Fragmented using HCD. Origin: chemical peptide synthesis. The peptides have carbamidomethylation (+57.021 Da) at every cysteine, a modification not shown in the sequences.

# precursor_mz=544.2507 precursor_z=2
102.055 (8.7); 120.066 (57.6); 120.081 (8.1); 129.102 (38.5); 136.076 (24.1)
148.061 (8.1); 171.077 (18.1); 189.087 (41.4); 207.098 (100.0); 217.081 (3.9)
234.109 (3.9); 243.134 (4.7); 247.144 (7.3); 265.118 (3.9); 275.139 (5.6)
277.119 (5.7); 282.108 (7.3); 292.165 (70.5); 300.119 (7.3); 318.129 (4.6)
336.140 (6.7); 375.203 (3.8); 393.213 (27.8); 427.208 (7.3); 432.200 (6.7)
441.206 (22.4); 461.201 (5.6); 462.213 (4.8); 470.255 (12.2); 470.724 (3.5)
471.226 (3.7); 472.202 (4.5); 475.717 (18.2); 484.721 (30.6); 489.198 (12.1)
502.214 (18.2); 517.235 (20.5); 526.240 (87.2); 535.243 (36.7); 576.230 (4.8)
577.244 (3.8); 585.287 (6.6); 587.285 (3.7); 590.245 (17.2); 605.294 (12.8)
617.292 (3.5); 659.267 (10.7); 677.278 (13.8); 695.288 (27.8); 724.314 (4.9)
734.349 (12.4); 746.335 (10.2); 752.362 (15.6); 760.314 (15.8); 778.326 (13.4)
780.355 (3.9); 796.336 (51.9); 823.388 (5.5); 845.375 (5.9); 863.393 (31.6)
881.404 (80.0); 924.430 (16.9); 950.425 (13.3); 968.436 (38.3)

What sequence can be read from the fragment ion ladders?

From precursor m/z 544.2507 and charge 2+, the neutral mass comes to 1086.487 Da.

The y series is read from the C-terminus and starts from water plus a proton (19.018):
y1 120.066: +101.048 = T
y2 207.098: +87.032 = S
y3 336.140: +129.042 = E
y(n) 695.288: +359.148 = a gap, not read here
y(n) 796.336: +101.048 = T
y(n) 924.430: +128.094 = K
From the last y ion to the whole peptide (MH+): 163.06 = Y

The b ladder begins at 1.007 (a proton) and is read from the N-terminus:
b2 292.165: +291.158 = a gap consistent with K + Y
b3 393.213: +101.048 = T
b5 605.294: +212.081 = a gap consistent with D + P
b6 752.362: +147.068 = F
b7 881.404: +129.042 = E
b8 968.436: +87.032 = S
Step from the final b ion to the whole peptide (MH+ - H2O): 101.05 = T

The steps fix YKT{212.081}FEST, where a mass stands for residues that they leave open.

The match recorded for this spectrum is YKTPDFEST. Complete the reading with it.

- PD: calculated 212.080, observed 212.081
The peptide's calculated mass is 1086.487 Da.

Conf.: confident
Peak assignments:
y2: 207.098
b7: 881.404
b2: 292.165
y1: 120.066
y7: 796.336
y2-H2O: 189.087
b8: 968.436
p-H2O(2+): 535.243
b7-H2O: 863.393
b8(2+): 484.721
y6: 695.288
b3: 393.213
imm. Y: 136.076
b7(2+): 441.206
b8-H2O(2+): 475.717
y8: 924.430
b6: 752.362
y6-H2O: 677.278
y7-H2O: 778.326
b8-H2O: 950.425
b5: 605.294
b6-H2O: 734.349
internal-PDFE: 489.198
y1-H2O: 102.055
imm. F: 120.081
y3: 336.140
b7-H2O(2+): 432.200
internal-FE: 277.119
b2-NH3: 275.139
internal-TPDF: 461.201
internal-PDFES: 576.230
y3-H2O: 318.129
internal-ES: 217.081
b3-H2O: 375.203
b5-H2O: 587.285